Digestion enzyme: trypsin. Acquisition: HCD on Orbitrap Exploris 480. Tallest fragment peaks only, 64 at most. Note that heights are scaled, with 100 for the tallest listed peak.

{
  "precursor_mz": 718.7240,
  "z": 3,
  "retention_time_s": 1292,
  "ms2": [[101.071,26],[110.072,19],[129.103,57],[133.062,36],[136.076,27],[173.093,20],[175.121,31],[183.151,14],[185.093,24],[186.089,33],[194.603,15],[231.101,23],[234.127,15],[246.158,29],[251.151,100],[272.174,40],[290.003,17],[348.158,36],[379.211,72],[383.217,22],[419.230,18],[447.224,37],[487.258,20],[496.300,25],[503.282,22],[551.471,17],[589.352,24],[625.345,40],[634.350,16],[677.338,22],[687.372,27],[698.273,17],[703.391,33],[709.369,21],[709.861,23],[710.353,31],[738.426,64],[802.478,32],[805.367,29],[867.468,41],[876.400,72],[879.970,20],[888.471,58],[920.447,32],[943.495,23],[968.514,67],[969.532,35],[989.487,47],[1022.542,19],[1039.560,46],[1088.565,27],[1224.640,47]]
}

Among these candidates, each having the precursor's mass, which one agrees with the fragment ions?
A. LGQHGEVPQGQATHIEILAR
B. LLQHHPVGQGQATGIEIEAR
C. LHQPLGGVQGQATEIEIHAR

C. b and y ions with a match: 2 for A, 3 for B and 15 for C.

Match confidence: 99%
Assigned peaks: 101.071 (imm Q), 110.072 (imm H), 173.093 (int. AT), 175.121 (y1), 186.089 (int. QG), 231.101 (int. TE), 246.158 (y2), 251.151 (b2), 379.211 (b3), 383.217 (y3), 496.300 (y4), 589.352 (b5), 625.345 (y5), 703.391 (b7), 738.426 (y6), 867.468 (y7), 879.970 (y17-NH3 2+), 888.471 (y17 2+), 943.495 (y18-H2O 2+), 968.514 (y8), 969.532 (b10-H2O), 1022.542 (y9-NH3), 1039.560 (y9), 1224.640 (y11)